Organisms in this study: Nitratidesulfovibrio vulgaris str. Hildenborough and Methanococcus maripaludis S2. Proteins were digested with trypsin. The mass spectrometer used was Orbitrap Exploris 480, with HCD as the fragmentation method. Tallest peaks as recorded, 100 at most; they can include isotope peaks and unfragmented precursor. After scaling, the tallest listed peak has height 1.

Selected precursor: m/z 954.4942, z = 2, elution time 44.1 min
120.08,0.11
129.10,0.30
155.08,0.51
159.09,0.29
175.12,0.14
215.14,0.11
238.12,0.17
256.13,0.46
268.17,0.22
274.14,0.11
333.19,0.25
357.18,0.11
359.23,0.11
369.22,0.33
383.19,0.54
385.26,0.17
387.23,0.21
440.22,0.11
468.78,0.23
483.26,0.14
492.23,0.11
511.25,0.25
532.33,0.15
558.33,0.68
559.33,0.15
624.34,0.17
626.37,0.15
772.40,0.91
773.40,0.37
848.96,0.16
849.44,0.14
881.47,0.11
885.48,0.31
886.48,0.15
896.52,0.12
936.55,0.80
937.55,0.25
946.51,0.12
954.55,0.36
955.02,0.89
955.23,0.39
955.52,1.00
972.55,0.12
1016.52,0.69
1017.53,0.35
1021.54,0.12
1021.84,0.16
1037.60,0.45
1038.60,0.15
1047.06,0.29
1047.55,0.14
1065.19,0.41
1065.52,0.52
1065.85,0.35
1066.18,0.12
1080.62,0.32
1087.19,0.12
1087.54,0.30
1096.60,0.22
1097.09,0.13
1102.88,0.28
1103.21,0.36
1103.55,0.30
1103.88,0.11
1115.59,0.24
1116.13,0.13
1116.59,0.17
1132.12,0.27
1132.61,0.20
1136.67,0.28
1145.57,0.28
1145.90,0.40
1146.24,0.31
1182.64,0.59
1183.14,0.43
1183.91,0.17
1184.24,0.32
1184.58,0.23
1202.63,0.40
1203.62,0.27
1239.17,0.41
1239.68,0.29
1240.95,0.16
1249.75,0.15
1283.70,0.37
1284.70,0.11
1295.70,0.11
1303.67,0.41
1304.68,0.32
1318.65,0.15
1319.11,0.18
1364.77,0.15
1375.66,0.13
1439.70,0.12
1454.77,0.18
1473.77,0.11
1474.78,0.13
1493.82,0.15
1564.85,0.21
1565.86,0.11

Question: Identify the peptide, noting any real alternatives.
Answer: FTWGLTSVMLPAGVDGTR
How sure: very high, 99%

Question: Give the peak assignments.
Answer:
- y1, 175.12
- y3, 333.19
- y8, 772.40
- y9, 885.48
- y10, 1016.52
- y11, 1115.59
- y12, 1202.63
- y13, 1303.67
- y15, 1473.77
- b4, 492.23
- imm. F, 120.08
- imm. W, 159.09
- y8 isotope, 773.40
- y9 isotope, 886.48
- y10 isotope, 1017.53
- y11 isotope, 1116.59
- y12 isotope, 1203.62
- y13 isotope, 1304.68
- y15 isotope, 1474.78
Probably co-isolated: ATTILTAVADDVKAEDIVTPGHIFPLR, charge 3, m/z 955.19; its peaks: b3 274.14, y3 385.26, b4 387.23, y4 532.33, y8 936.55, y9 1037.60, y10 1136.67, y11 1249.75, y12 1364.77, y13 1493.82, y14 1564.85